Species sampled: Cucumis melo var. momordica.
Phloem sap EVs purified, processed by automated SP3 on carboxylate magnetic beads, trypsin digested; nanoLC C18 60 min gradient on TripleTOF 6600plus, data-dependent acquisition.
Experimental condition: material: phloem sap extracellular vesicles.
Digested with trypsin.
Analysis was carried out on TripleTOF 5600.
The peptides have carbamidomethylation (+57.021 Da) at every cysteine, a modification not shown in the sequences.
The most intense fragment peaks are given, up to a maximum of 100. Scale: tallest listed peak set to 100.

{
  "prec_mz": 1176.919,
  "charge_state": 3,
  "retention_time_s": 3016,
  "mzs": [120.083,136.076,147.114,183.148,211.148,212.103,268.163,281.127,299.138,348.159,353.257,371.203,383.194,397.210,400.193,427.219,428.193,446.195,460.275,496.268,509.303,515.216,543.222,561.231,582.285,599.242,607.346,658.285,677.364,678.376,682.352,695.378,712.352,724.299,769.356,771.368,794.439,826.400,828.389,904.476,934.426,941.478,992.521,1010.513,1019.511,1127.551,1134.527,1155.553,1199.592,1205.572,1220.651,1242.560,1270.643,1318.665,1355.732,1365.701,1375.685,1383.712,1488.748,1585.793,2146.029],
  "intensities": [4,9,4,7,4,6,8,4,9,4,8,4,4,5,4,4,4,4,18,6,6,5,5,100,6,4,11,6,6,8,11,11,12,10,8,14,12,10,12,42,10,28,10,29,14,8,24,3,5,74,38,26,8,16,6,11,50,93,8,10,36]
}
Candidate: IAGGPLGEVTDPIYPGGSFDPLGLADDPEAFAELK (prob. 0.99)
Backbone bonds with an ion: 18 of 34
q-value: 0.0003
Observed mass: 3527.735 Da
Order not fixed by the main ion series: I1-L6, G7-E8, T10-D11, P12-I13, P15-D20, P28-E29, A32-L34
Assignments: 561.23 = internal PGGSFD, 1383.71 = b14, 1205.57 = y11, 1375.69 = y13, 904.48 = y8, 1220.65 = b13, 2146.03 = y21, 1010.51 = b11, 1134.53 = y10, 460.28 = y4, 1318.67 = y12, 1019.51 = y9, 794.44 = b9, 607.35 = y5, 1365.70 = b14-H2O, 695.38 = b8, 992.52 = b11-H2O, 1585.79 = y15, 136.08 = imm. Y, 268.16 = internal GPL, 1488.75 = y14, 678.38 = y6, 212.10 = internal GGP, 509.30 = b6, 677.36 = b8-H2O, 397.21 = internal PLGE, 120.08 = imm. F, 147.11 = y1, 383.19 = internal DPLG, 427.22 = internal TDPI